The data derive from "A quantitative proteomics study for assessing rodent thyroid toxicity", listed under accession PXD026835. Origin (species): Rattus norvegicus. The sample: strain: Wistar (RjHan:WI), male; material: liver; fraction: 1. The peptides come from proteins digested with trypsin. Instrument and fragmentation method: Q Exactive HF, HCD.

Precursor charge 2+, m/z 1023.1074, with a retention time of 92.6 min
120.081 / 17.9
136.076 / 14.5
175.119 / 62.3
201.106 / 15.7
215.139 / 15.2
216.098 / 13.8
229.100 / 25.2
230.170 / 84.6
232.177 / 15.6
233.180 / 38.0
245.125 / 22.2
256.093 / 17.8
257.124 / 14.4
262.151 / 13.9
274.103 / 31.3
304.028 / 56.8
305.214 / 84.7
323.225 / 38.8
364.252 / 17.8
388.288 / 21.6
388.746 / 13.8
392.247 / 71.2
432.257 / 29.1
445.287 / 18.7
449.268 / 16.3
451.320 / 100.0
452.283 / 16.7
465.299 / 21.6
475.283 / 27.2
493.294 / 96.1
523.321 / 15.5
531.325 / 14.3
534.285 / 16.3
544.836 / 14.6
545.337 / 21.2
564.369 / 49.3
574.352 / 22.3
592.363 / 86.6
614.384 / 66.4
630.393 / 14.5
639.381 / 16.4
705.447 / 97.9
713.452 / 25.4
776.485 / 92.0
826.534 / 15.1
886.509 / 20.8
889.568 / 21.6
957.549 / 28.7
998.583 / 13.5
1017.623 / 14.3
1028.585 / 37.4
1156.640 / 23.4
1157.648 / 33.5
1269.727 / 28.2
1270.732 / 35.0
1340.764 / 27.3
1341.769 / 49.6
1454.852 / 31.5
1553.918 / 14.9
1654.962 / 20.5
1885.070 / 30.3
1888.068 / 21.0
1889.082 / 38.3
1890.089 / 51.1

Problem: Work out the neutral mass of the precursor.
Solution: It is 2044.200 Da, since (m/z − 1.00728) × 2 gives that value.

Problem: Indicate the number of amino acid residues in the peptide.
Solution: It contains 18 residues.

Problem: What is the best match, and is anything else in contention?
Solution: [+304.2071]-STVLALQAAGAQVVAVSR
Est. probability: 0.99
Alternatives: none found

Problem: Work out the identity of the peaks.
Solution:
mz,ion
175.119,y_1
245.125,y_2-NH3
257.124,internal GAQ
262.151,y_2
305.214,intact tag
364.252,a_1
392.247,b_1
432.257,y_4
465.299,a_2
475.283,b_2-H2O
493.294,b_2
531.325,y_5
564.369,a_3
574.352,b_3-H2O
592.363,b_3
630.393,y_6
705.447,b_4
776.485,b_5
886.509,y_9
889.568,b_6
957.549,y_10
1017.623,b_7
1028.585,y_11
1156.640,y_12
1157.648,y_12 iso1
1269.727,y_13
1270.732,b_11-NH3
1340.764,y_14